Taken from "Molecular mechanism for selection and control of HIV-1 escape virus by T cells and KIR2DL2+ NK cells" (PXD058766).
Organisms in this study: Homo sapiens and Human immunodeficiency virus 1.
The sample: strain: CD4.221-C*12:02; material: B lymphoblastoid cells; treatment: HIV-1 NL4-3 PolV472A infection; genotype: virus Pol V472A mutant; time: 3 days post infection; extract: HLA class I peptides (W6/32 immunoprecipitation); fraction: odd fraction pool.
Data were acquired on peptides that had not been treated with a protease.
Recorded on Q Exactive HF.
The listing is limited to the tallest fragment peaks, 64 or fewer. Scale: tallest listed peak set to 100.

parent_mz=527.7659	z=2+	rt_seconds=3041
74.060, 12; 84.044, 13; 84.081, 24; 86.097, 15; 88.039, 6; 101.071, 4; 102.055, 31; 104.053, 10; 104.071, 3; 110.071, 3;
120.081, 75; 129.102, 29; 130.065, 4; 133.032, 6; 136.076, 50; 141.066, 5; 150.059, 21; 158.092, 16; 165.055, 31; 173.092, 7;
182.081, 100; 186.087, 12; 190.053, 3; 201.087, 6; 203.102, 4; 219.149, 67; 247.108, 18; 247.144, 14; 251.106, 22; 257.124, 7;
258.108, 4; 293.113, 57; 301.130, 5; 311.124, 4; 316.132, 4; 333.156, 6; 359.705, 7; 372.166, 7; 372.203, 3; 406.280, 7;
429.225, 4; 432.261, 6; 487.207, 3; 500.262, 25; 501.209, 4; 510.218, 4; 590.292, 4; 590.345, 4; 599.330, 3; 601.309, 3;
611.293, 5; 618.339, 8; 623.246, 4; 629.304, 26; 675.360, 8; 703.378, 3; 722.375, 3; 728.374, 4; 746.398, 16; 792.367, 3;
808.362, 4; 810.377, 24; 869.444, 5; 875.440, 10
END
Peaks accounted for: {"y1": 150.06, "y2": 251.11, "y6": 722.38, "y7": 869.44, "b2": 186.09, "b3": 333.16, "b5": 590.29, "b6": 703.38, "b3-17": 316.13, "a2": 158.09, "Imm-T": 74.06, "Imm-E-18": 84.04, "Imm-K-17": 84.08, "Imm-L/I": 86.10, "Imm-E": 102.06, "Imm-M": 104.05, "Imm-F": 120.08}
Best candidate: NAFKEITTM
Confidence: very high
Other candidates: none
Elemental formula: C46H75N11O15S | Calculated mass: 1053.5165 Da | Mass error: +0.7 ppm | Share of listed intensity explained: 31% | Protein: Transcription initiation factor IIB (GTF2B, Q00403) | Protein's organism: Homo sapiens | Precursor neutral mass: 1053.517 Da | Residues whose order the peaks leave open: N1-A2, K4-E5
Likely interfering peptide: FVKGWGAEY (2+, m/z 528.76): y1 182.08, b2 247.14, y2 311.12, b4 432.26, b5 618.34, b6 675.36, b7 746.40, y7 810.38, b8 875.44